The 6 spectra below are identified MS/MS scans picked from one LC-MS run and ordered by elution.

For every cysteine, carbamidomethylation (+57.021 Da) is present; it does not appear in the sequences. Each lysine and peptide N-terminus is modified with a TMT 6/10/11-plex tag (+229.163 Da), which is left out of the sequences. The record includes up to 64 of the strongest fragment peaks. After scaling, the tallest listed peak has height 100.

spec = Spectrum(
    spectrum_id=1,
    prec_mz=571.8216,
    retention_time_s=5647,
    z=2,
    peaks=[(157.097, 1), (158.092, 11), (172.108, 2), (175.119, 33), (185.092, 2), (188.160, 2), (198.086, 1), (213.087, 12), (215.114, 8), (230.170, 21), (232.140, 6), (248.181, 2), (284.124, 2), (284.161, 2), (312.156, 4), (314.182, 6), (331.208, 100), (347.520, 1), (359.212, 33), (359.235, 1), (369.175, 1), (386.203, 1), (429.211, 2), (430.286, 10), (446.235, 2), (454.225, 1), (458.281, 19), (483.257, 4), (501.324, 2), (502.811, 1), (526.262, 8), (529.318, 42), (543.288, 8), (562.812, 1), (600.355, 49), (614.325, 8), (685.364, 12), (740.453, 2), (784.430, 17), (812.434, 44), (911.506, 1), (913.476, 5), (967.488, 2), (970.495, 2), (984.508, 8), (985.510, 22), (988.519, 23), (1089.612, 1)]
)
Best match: EVAAPDVGR
Est. probability: 99%
Runners-up: none
Chemical formula: C46[13C]4H84N13[15N]O16
Precursor error: -0.7 ppm
Precursor neutral mass: 1141.629 Da
Fragment annotation:
ion	m/z
y_1	175.119
y_2	232.140
y_3	331.208
y_4	446.235
y_5	543.288
y_6	614.325
y_7	685.364
y_8	784.430
b_1	359.212
b_2	458.281
b_3	529.318
b_4	600.355
b_6	812.434
b_7	911.506
y_1-NH3	158.092
y_2-NH3	215.114
y_3-NH3	314.182
y_4-NH3	429.211
y_5-NH3	526.262
a_2	430.286
a_3	501.324
precursor-H2O²⁺	562.812
internal VG	157.097
internal PD-CO	185.092
internal PD	213.087
internal APD	284.124
internal PDV	312.156
internal PDVG	369.175
tag ion	230.170

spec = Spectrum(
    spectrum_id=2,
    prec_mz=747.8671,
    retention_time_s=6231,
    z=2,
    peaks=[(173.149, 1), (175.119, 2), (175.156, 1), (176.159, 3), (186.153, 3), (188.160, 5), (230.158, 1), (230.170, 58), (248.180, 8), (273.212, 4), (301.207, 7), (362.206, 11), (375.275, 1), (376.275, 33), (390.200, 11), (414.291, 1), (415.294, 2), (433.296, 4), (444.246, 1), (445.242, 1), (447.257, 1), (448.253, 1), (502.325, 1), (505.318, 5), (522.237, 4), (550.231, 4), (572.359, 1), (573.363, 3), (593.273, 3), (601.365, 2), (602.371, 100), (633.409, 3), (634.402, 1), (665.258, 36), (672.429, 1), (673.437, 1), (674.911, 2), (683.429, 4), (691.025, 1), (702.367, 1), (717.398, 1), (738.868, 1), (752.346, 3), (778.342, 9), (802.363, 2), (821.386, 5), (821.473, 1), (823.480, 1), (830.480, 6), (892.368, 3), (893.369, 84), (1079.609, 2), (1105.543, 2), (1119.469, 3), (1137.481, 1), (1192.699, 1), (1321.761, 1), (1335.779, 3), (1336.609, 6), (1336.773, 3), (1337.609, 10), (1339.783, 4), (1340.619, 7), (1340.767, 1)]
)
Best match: CCDLDPEK
Est. probability: 99%
Runners-up: none
Chemical formula: C56[13C]8H105N13[15N]2O21S2
Precursor error: -4.2 ppm
Precursor neutral mass: 1493.720 Da
Fragment annotation:
ion	m/z
y_1	376.275
y_2	505.318
y_3	602.371
y_4	717.398
y_5	830.480
y_7	1105.543
b_1	390.200
b_2	550.231
b_3	665.258
b_4	778.342
b_5	893.369
b_7	1119.469
a_1	362.206
a_2	522.237
precursor-H2O²⁺	738.868
tag ion	230.170

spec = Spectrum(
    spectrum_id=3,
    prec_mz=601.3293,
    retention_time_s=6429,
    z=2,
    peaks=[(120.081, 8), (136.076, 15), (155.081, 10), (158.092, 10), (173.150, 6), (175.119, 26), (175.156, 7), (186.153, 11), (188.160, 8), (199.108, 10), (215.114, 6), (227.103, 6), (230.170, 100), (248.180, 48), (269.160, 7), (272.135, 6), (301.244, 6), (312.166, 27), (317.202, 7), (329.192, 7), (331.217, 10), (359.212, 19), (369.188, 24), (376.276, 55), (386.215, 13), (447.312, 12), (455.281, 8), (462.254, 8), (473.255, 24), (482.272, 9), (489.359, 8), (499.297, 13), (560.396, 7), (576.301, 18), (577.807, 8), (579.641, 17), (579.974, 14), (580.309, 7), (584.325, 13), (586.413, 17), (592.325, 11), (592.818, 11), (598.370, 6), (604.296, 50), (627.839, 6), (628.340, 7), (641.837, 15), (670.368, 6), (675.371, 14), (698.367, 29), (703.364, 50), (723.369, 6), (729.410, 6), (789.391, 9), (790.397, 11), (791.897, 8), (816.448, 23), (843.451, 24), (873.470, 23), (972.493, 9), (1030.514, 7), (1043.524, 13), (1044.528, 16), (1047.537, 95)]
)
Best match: ENMVLGPGR
Est. probability: 99%
Runners-up: none
Chemical formula: C48[13C]4H89N14[15N]O15S
Precursor error: -3.9 ppm
Precursor neutral mass: 1200.644 Da
Fragment annotation:
ion	m/z
y_1	175.119
y_3	329.192
y_4	386.215
y_5	499.297
y_6	598.370
y_7	729.410
y_8	843.451
b_1	359.212
b_2	473.255
b_3	604.296
b_4	703.364
b_5	816.448
b_6	873.470
y_1-NH3	158.092
y_2-NH3	215.114
y_3-NH3	312.166
y_4-NH3	369.188
y_5-NH3	482.272
a_1	331.217
a_3	576.301
a_4	675.371
precursor-H2O²⁺	592.325
precursor-NH3²⁺	592.818
tag ion	230.170

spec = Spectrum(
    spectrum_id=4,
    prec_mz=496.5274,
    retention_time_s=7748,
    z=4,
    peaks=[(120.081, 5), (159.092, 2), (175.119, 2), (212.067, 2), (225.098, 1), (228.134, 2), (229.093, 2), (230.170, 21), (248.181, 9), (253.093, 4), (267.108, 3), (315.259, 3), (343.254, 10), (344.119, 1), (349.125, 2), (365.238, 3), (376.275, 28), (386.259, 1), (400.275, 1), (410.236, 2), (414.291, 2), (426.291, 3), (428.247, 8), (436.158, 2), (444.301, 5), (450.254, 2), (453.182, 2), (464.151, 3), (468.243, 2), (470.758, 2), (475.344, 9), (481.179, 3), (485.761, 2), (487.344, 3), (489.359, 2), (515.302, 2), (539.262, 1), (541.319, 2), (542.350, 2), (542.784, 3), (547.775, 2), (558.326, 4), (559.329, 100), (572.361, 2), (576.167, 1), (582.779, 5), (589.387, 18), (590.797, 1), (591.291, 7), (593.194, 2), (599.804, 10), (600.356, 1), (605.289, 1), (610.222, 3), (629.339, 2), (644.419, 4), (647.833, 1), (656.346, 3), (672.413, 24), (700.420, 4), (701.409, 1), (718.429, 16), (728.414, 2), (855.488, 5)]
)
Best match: LTDIINNDHENVK
Est. probability: 99%
Runners-up: none
Chemical formula: C80[13C]8H145N21[15N]2O28
Precursor error: -1.7 ppm
Precursor neutral mass: 1982.080 Da
Fragment annotation:
ion	m/z
y_1	376.275
y_2	475.344
y_3	589.387
y_4	718.429
y_5	855.488
y_5²⁺	428.247
y_6²⁺	485.761
y_7²⁺	542.784
y_8²⁺	599.804
y_9²⁺	656.346
b_1	343.254
b_2	444.301
b_3	559.329
b_4	672.413
y_3-NH3	572.361
y_4-H2O	700.420
y_4-NH3	701.409
y_8-H2O²⁺	590.797
y_8-NH3²⁺	591.291
y_9-NH3²⁺	647.833
b_2-H2O	426.291
b_3-H2O	541.319
a_1	315.259
a_4	644.419
internal DH-CO	225.098
internal IN	228.134
internal NN	229.093
internal DH	253.093
internal HE	267.108
internal NND	344.119
internal NNDH	481.179
tag ion	230.170

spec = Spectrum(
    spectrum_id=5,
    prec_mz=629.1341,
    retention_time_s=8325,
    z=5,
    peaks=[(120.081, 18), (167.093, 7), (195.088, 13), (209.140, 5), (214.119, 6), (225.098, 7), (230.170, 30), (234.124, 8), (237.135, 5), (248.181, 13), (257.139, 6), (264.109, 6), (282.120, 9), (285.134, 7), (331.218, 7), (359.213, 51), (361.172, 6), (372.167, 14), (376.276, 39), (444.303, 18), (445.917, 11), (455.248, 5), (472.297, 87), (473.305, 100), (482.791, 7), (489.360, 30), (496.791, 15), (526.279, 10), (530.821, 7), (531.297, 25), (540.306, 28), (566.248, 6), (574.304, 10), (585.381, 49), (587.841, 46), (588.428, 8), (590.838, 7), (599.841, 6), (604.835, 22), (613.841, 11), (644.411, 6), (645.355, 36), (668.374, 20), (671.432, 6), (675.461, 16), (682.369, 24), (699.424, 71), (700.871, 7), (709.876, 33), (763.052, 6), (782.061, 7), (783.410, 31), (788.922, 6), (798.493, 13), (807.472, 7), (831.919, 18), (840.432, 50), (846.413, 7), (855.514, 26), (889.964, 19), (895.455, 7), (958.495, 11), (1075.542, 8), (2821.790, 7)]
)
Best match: EIINVGHSFHVNFEDNDNRSVLK
Est. probability: 99%
Runners-up: none
Chemical formula: C133[13C]8H219N37[15N]2O42
Precursor error: -2.2 ppm
Precursor neutral mass: 3140.634 Da
Fragment annotation:
ion	m/z
y_1	376.276
y_2	489.360
y_3	588.428
y_4	675.461
y_6²⁺	473.305
y_7²⁺	530.821
y_8²⁺	587.841
y_9²⁺	645.355
y_10²⁺	709.876
y_11²⁺	783.410
y_12²⁺	840.432
y_13²⁺	889.964
y_14²⁺	958.495
y_16²⁺	1075.542
y_17³⁺	763.052
y_18³⁺	782.061
b_1	359.213
b_2	472.297
b_3	585.381
b_4	699.424
b_5	798.493
b_6	855.514
b_7²⁺	496.791
b_8²⁺	540.306
b_9²⁺	613.841
b_10²⁺	682.369
b_10³⁺	455.248
b_12²⁺	788.922
y_10-H2O²⁺	700.871
y_12-NH3²⁺	831.919
b_8-H2O²⁺	531.297
b_9-H2O²⁺	604.835
a_1	331.218
a_2	444.303
a_4	671.432
internal GH-CO	167.093
internal GH	195.088
internal HV-CO	209.140
internal NV	214.119
internal HS	225.098
internal HV	237.135
internal FH-CO	257.139
internal GHS-H2O	264.109
internal GHS	282.120
internal FH	285.134
internal HSF	372.167
imm(F)	120.081
tag ion	230.170

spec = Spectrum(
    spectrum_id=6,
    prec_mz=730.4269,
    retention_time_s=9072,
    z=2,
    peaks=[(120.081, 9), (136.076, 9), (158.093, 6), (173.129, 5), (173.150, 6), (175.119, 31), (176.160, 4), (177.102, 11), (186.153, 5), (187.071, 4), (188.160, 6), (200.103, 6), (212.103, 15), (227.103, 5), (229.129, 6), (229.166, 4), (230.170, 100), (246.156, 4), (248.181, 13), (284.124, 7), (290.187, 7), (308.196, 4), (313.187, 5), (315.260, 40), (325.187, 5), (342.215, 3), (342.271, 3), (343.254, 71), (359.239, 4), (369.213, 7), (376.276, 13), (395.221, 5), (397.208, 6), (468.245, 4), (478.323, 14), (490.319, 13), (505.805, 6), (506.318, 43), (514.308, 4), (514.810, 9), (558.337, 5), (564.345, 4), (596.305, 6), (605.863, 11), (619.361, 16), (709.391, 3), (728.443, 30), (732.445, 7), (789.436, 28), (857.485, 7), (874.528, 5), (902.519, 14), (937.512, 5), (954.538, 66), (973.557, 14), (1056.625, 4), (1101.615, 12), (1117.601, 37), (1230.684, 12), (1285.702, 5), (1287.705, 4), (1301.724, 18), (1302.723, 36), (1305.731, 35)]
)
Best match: LYPEGLAQLAR
Est. probability: 99%
Runners-up: none
Chemical formula: C64[13C]4H111N16[15N]O18
Precursor error: -0.3 ppm
Precursor neutral mass: 1458.839 Da
Fragment annotation:
ion	m/z
y_1	175.119
y_2	246.156
y_3	359.239
y_5	558.337
y_7	728.443
y_8	857.485
y_9	954.538
y_10	1117.601
b_1	343.254
b_2	506.318
b_5	789.436
b_6	902.519
b_7	973.557
b_8	1101.615
y_1-NH3	158.093
y_2-NH3	229.129
y_3-NH3	342.215
y_9-NH3	937.512
a_1	315.260
a_2	478.323
a_6	874.528
internal EG	187.071
internal AQ	200.103
internal PE	227.103
internal PEG	284.124
internal LAQ	313.187
internal PEGL	397.208
internal PEGLA	468.245
internal PEGLAQ	596.305
imm(Y)	136.076
tag ion	230.170

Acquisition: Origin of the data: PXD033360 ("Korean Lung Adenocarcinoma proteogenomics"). Material from Homo sapiens was analysed. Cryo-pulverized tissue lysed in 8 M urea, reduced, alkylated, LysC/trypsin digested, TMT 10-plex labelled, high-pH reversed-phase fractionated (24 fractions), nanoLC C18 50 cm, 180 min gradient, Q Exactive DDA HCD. Recorded for this sample: material: lung tissue; clinical group: never-smoker lung adenocarcinoma without EGFR or ALK alteration; extract: tryptic peptides, high-pH reversed-phase fraction, global proteome; fraction: 10. Digestion: trypsin. MS/MS on Q Exactive, fragmentation by HCD.